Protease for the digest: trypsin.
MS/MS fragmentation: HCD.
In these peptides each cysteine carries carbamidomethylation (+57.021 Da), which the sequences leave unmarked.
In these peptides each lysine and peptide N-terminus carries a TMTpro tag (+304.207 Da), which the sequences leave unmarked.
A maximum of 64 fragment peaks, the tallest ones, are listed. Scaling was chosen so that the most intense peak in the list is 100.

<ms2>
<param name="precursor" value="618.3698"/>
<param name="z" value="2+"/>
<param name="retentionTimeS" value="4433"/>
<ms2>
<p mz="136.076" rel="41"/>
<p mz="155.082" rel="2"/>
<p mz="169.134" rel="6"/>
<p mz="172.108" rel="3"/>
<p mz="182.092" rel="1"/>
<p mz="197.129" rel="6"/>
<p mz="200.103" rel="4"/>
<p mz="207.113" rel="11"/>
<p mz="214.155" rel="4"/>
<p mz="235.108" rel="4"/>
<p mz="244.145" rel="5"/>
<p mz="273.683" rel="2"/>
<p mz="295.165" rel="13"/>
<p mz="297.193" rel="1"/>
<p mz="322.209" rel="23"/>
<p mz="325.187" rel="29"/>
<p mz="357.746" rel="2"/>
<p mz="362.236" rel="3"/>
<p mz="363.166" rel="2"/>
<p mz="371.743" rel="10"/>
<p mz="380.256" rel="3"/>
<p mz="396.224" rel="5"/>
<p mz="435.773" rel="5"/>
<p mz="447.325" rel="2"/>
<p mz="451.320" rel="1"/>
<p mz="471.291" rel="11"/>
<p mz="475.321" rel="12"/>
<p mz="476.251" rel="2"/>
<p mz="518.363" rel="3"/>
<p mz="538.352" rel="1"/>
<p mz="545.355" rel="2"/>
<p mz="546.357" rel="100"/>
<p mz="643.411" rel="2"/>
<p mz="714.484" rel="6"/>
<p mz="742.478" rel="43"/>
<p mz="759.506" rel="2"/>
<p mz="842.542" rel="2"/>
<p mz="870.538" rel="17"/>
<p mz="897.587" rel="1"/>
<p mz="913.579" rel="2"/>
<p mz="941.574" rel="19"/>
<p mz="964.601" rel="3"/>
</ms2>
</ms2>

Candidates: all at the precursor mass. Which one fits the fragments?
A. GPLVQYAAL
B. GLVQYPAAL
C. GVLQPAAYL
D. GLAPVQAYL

Best fit: D

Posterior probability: 99%
Fragment annotation:
136.076	Imm-Y
169.134	internal-PV-CO
172.108	internal-QA-CO
197.129	internal-PV
200.103	internal-QA
207.113	internal-AY-CO
235.108	internal-AY
295.165	y2
325.187	internal-PVQ
362.236	b1
363.166	internal-QAY
396.224	internal-APVQ
447.325	a2
475.321	b2
476.251	y4-H2O
518.363	a3
546.357	b3
643.411	b4
714.484	a5
742.478	b5
842.542	a6
870.538	b6
913.579	a7
941.574	b7